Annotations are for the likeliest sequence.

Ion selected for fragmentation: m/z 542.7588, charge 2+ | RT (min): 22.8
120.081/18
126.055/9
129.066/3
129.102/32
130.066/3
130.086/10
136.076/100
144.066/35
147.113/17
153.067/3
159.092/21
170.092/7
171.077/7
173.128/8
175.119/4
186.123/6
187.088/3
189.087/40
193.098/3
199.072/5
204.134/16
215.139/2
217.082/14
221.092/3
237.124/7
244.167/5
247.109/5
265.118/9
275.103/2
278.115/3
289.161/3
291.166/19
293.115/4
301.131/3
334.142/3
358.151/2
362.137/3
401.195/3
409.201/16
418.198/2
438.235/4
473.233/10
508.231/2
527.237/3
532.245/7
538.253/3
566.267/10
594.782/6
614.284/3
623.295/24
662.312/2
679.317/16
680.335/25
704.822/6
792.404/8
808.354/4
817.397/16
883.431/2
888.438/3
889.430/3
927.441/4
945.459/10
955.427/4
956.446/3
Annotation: y1 +R at 175.119, y2 +N at 289.161, y3 +E at 418.198, y4 +N at 532.245, y5 +F at 679.317, y6 +I at 792.404, b2 +EY at 293.115, b2-H2O at 275.103, a2 at 265.118, imm. F at 120.081, imm. Y at 136.076
Assignment: EYIFNENR
Probability correct: 99%
Other candidates: nothing close
PTMs: none; Elemental formula: C48H69N13O16; Mass error: +4.2 ppm; Explained intensity: 27%; Backbone bonds with an ion: 6 of 7; Neutral mass: 1083.503 Da

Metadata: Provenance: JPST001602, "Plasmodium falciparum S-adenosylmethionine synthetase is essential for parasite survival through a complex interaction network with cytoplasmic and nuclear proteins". Experimental condition: organism: Plasmodium falciparum; strain: NF54; extract: streptavidin pull-down of biotinylated proteins; method: nanoLC-MS/MS Orbitrap Exploris 480 DDA positive mode. Protein digestion was performed with trypsin. Which fragmentation method? HCD.